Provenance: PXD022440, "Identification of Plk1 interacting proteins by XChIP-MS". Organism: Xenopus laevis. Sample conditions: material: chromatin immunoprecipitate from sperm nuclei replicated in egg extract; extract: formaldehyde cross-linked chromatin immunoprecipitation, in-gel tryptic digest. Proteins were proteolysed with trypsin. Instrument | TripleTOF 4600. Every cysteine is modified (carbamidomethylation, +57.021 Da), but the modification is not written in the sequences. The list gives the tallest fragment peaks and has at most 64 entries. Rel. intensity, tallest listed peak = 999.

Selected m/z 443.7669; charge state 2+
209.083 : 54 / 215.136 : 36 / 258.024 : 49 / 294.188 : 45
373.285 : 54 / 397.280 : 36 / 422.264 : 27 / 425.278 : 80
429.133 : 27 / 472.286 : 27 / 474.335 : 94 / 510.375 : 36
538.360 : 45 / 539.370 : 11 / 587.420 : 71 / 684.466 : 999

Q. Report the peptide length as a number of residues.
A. A total of 8 residues.

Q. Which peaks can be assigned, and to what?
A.
  684.47 y6
  474.34 y4
  425.28 PITL internal
  587.42 y5
  373.29 y3
  538.36 PITLL internal

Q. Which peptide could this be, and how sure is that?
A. SDPITLLK
Conf.: 99%

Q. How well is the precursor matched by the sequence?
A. The computed m/z is 443.7658; the error is therefore +2.4 ppm.

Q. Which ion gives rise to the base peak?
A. The peak at m/z 684.466 is y6: the last 6 residues (PITLLK), charge 1+.

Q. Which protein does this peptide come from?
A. Pyruvate dehydrogenase E1 component subunit alpha (pdha1.S, Q66JA7), residues 324 to 331; the same sequence is also encoded elsewhere (other genes: 14).